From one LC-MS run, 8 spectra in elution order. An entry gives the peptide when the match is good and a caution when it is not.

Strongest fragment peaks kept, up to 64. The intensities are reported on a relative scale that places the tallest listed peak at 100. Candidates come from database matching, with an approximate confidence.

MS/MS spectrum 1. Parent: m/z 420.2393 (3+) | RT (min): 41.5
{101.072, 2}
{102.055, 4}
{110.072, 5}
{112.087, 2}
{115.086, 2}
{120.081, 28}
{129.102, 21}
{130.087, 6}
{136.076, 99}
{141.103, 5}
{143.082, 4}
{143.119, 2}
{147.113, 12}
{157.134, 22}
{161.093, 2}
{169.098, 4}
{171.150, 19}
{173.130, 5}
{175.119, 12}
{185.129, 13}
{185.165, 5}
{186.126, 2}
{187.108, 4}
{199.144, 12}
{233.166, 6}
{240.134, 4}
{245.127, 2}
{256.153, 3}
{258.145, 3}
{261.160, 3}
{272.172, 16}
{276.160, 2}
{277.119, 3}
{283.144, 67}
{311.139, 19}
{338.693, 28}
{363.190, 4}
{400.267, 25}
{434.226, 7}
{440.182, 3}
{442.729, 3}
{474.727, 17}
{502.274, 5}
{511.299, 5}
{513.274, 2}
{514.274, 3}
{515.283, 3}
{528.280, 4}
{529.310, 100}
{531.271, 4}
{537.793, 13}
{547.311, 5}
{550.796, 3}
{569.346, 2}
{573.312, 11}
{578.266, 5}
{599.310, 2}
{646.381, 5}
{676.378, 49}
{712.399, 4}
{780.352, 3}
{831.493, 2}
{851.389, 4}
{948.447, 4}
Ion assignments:
| m/z | ion |
|---|---|
| 102.055 | imm(E) |
| 129.102 | y(1)-H2O |
| 130.087 | y(1)-NH3 |
| 147.113 | y(1) |
| 157.134 | a(2) |
| 185.129 | b(2) |
| 258.145 | y(2)-H2O |
| 276.160 | y(2) |
| 363.190 | y(3) |
| 434.226 | y(4) |
| 502.274 | y(9) 2+ |
| 537.793 | y(10) 2+ |
| 547.311 | y(5) |
| 573.312 | y(11) 2+ |
| 646.381 | y(6) |
| 712.399 | b(7) |
| 831.493 | y(7) |
Peptide: LAAGDK[+57.0215]VIASEK
Probability correct: 75%

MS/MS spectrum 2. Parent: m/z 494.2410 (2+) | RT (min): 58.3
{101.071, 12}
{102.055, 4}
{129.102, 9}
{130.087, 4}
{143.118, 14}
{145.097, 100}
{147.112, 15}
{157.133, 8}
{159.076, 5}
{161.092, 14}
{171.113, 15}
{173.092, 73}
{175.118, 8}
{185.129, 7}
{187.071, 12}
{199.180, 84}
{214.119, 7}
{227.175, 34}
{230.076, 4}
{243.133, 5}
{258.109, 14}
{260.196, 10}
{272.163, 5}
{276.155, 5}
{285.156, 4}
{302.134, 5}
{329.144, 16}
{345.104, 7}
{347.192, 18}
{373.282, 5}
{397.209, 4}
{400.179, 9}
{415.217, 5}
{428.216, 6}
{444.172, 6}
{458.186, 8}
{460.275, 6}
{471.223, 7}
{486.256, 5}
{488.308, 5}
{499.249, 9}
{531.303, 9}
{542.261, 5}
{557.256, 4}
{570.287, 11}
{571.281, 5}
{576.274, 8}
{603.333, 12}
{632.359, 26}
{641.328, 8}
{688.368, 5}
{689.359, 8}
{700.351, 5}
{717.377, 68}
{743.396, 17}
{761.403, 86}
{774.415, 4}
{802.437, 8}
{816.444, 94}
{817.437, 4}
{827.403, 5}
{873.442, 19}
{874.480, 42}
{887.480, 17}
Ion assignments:
| m/z | ion |
|---|---|
| 143.118 | a(2) |
| 161.092 | y(2) |
| 171.113 | b(2) |
| 258.109 | y(3)-H2O |
| 329.144 | y(4)-H2O |
| 400.179 | y(5)-H2O |
| 428.216 | b(5) |
| 471.223 | y(6)-H2O |
| 499.249 | b(6) |
| 542.261 | y(7)-H2O |
| 570.287 | b(7) |
| 641.328 | b(8) |
| 827.403 | b(10) |
Peptide: VADAAAAAADAA
Probability correct: 85%
Calculated mass: 986.4669 Da
Cleavages seen: 6 of 11

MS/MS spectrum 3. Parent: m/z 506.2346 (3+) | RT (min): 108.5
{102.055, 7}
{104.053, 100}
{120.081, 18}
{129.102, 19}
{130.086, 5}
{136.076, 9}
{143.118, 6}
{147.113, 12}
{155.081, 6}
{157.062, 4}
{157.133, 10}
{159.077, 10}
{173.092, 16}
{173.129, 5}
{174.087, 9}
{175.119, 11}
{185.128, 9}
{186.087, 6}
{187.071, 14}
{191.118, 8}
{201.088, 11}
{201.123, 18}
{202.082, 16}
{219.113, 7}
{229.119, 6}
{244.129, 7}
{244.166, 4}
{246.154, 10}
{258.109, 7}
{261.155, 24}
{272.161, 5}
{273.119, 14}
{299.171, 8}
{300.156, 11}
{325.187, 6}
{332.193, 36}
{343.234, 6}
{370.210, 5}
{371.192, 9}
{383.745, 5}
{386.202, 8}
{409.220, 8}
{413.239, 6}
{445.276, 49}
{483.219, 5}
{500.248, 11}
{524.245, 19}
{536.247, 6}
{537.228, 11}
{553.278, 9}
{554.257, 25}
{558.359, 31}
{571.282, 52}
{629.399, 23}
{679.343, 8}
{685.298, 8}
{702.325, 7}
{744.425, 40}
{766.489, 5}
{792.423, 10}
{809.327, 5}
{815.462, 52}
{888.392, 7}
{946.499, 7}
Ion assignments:
| m/z | ion |
|---|---|
| 102.055 | imm(E) |
| 136.076 | imm(Y) |
| 173.092 | a(2) |
| 175.119 | y(1) |
| 201.088 | b(2) |
| 246.154 | y(2) |
| 272.161 | a(3) |
| 300.156 | b(3) |
| 409.220 | y(3) |
| 524.245 | y(4) |
| 809.327 | b(8) |
Peptide: AEVDALADALDYAR and an aluminium ion in place of three protons (+23.958 Da), position not fixed by the fragments
Probability correct: 40%

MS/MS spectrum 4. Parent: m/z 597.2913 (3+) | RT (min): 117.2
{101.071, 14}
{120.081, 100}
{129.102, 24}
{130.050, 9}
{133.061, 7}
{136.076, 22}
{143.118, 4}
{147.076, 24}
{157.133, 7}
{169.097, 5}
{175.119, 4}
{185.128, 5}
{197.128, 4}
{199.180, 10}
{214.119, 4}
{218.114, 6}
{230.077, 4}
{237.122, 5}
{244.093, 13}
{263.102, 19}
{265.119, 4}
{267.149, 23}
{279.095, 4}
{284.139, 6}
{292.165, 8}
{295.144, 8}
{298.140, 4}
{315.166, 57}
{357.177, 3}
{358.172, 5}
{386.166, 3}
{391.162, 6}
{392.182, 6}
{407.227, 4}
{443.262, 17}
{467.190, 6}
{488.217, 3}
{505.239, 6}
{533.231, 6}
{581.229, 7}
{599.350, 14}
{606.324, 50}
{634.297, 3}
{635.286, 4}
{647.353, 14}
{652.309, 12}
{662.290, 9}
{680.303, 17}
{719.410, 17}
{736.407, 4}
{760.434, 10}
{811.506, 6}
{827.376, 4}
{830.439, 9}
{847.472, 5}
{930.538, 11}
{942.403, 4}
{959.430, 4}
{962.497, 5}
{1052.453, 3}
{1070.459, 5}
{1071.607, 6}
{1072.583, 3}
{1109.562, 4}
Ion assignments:
| m/z | ion |
|---|---|
| 101.071 | imm(Q) |
| 120.081 | imm(F) |
| 130.050 | y(1)-NH3 |
| 136.076 | imm(Y) |
| 147.076 | y(1) |
| 169.097 | internal-PA |
| 214.119 | internal-GGV |
| 218.114 | y(2) |
| 230.077 | internal-GDG |
| 244.093 | internal-DQ |
| 263.102 | internal-FD |
| 267.149 | a(2) |
| 292.165 | internal-YK |
| 295.144 | b(2) |
| 298.140 | y(3)-NH3 |
| 315.166 | y(3) |
| 357.177 | internal-DQI |
| 391.162 | internal-FDQ |
| 443.262 | y(4) |
| 467.190 | b(4) |
| 581.229 | b(6) |
| 606.324 | y(5) |
| 652.309 | a(7) |
| 662.290 | b(7)-H2O |
| 680.303 | b(7) |
| 719.410 | y(6) |
| 827.376 | b(8) |
| 830.439 | y(7)-NH3 |
| 847.472 | y(7) |
| 942.403 | b(9) |
| 962.497 | y(8) |
| 1052.453 | b(10)-H2O |
| 1070.459 | b(10) |
| 1109.562 | y(9) |
Peptide: FFGDGGVFDQIYKPAQ as its M+1 isotope
Probability correct: 99%
Calculated mass: 1787.8519 Da
Cleavages seen: 12 of 15

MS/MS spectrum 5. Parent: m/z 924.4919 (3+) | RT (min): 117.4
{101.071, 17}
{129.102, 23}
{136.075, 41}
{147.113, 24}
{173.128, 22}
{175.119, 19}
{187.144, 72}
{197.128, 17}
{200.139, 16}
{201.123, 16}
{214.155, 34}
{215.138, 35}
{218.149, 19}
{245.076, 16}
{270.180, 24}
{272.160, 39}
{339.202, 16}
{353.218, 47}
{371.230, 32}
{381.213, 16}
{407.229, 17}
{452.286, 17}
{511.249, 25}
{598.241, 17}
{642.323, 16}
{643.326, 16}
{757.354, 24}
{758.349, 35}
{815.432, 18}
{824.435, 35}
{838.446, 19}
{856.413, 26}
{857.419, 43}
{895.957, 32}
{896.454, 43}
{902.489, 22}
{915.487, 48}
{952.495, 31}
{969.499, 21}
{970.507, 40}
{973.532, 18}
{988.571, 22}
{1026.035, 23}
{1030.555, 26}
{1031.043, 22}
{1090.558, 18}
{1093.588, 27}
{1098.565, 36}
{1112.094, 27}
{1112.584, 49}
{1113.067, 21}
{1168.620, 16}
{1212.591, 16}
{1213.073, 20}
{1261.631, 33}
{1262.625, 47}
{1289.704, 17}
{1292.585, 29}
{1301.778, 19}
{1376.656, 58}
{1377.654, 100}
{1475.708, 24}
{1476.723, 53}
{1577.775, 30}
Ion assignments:
| m/z | ion |
|---|---|
| 129.102 | y(1)-H2O |
| 136.075 | imm(Y) |
| 147.113 | y(1) |
| 187.144 | a(2) |
| 197.128 | b(2)-H2O |
| 215.138 | b(2) |
| 272.160 | b(3) |
| 973.532 | y(19) 2+ |
| 988.571 | y(9) |
| 1030.555 | y(20) 2+ |
| 1112.094 | y(21) 2+ |
| 1112.584 | b(21) 2+ |
| 1168.620 | y(22) 2+ |
| 1301.778 | y(12) |
Peptide: TIGYLYNSGEANSVSLLTVLKAEAEK as its M+1 isotope
Probability correct: 55%
Competing matches: TIGYLYNSGEANSVSLLAVLKTEAEK as its M+1 isotope - 30%
The fragments do not clearly separate these candidates.

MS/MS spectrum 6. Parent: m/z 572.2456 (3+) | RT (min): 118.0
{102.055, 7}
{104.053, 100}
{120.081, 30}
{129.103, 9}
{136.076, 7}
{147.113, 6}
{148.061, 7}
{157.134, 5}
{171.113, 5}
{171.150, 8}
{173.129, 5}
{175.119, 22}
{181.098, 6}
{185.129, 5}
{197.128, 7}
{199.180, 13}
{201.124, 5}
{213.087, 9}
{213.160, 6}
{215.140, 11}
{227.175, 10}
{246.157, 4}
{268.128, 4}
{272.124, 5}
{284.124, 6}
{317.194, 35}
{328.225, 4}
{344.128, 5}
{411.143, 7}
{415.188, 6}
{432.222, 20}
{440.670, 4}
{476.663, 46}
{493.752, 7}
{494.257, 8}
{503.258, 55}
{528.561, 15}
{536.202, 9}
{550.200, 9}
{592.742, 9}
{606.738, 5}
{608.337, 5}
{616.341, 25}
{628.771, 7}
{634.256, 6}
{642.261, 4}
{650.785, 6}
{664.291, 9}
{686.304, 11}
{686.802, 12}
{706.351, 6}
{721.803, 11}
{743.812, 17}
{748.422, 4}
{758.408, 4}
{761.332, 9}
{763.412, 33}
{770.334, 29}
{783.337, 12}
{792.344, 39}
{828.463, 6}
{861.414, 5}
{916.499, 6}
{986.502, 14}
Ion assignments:
| m/z | ion |
|---|---|
| 104.053 | imm(M) |
| 120.081 | imm(F) |
| 157.134 | internal-IA-CO |
| 175.119 | y(1) |
| 185.129 | internal-IA |
| 213.087 | internal-PD |
| 246.157 | y(2) |
| 284.124 | internal-PDA |
| 317.194 | y(3) |
| 344.128 | b(3) |
| 432.222 | y(4) |
| 503.258 | y(5) |
| 616.341 | y(6) |
| 650.785 | y(11) 2+ |
| 686.304 | y(12) 2+ |
| 686.802 | y(12) 2+ M+1 |
| 743.812 | y(13) 2+ |
| 763.412 | y(7) |
| 783.337 | y(14)-H2O 2+ |
| 792.344 | y(14) 2+ |
Peptide: MPDAPTWDFIADAAR and a calcium ion in place of two protons (+37.947 Da), position not fixed by the fragments
Probability correct: 90%

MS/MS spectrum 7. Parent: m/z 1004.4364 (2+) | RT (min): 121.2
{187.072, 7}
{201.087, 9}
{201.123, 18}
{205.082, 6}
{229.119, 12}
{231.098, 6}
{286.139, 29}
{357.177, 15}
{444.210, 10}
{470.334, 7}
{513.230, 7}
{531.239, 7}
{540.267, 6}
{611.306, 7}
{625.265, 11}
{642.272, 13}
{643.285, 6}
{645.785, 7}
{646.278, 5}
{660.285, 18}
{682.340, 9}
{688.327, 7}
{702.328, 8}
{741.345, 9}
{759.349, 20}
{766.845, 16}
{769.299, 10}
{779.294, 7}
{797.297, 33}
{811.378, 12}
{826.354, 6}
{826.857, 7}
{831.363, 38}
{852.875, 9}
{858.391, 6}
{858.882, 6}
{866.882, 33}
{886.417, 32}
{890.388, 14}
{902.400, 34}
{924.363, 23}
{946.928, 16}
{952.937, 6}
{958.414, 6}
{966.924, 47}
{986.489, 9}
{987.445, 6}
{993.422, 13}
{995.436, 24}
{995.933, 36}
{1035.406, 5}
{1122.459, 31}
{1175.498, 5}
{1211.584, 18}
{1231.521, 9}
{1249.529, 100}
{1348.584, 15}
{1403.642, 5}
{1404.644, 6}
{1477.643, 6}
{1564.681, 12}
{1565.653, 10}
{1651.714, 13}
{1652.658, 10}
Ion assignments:
| m/z | ion |
|---|---|
| 187.072 | y(2)-H2O |
| 201.087 | internal-EA |
| 201.123 | a(2) |
| 205.082 | y(2) |
| 229.119 | b(2) |
| 286.139 | b(3) |
| 357.177 | b(4) |
| 444.210 | b(5) |
| 513.230 | b(6)-H2O |
| 531.239 | b(6) |
| 540.267 | internal-PALEE |
| 611.306 | internal-PALEEA |
| 642.272 | b(7)-H2O |
| 660.285 | b(7) |
| 741.345 | b(8)-H2O |
| 759.349 | b(8) |
| 886.417 | y(9) |
| 995.436 | prec-H2O 2+ |
| 995.933 | prec-NH3 2+ |
| 1035.406 | y(10)-H2O |
| 1122.459 | b(11) |
| 1231.521 | y(12)-H2O |
| 1249.529 | y(12) |
| 1348.584 | y(13) |
| 1403.642 | b(14) |
| 1404.644 | b(14) M+1 |
| 1477.643 | y(14) |
| 1564.681 | y(15) |
| 1651.714 | y(16) |
Peptide: DLGASSEVPVEPALEEAAEG + a calcium ion in place of two protons (+37.947 Da) (site open)
Probability correct: 90%

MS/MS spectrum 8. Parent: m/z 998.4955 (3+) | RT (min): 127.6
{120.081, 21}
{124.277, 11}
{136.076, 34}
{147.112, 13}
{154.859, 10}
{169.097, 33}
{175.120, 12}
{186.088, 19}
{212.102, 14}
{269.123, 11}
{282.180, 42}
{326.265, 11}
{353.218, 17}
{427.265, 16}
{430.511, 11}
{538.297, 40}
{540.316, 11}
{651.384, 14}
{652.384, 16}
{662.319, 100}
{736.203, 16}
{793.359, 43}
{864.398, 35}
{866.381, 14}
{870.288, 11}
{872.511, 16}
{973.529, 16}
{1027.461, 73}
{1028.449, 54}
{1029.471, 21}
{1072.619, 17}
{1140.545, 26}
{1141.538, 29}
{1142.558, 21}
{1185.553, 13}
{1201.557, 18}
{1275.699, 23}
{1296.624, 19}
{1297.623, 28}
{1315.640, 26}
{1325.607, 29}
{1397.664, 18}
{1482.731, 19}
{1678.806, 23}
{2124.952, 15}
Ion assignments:
| m/z | ion |
|---|---|
| 120.081 | imm(F) |
| 136.076 | imm(Y) |
| 147.112 | y(1) |
| 169.097 | internal-PA |
| 186.088 | internal-GQ |
| 282.180 | internal-IPA |
| 353.218 | internal-PALA |
| 538.297 | internal-PALAGQ |
| 662.319 | y(6) |
| 793.359 | y(7) |
| 864.398 | y(8) |
| 1027.461 | y(9) |
| 1140.545 | y(10) |
| 1142.558 | y(21)-H2O 2+ |
| 1201.557 | b(11) |
| 1296.624 | b(12)-H2O |
| 1297.623 | b(12)-NH3 |
| 1482.731 | b(14) |
Peptide: ITASSVMNSFYIPALAGQIYAMPGMETK as its M+2 isotope
Probability correct: 85%
Calculated mass: 2990.4592 Da
Cleavages seen: 8 of 27

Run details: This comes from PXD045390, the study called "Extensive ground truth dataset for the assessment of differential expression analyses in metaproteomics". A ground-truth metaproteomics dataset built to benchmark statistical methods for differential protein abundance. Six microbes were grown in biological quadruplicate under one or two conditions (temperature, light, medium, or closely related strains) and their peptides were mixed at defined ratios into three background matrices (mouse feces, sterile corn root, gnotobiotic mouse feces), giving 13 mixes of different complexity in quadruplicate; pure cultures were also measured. For digestion, trypsin was used. Setup: Orbitrap Exploris 480, HCD.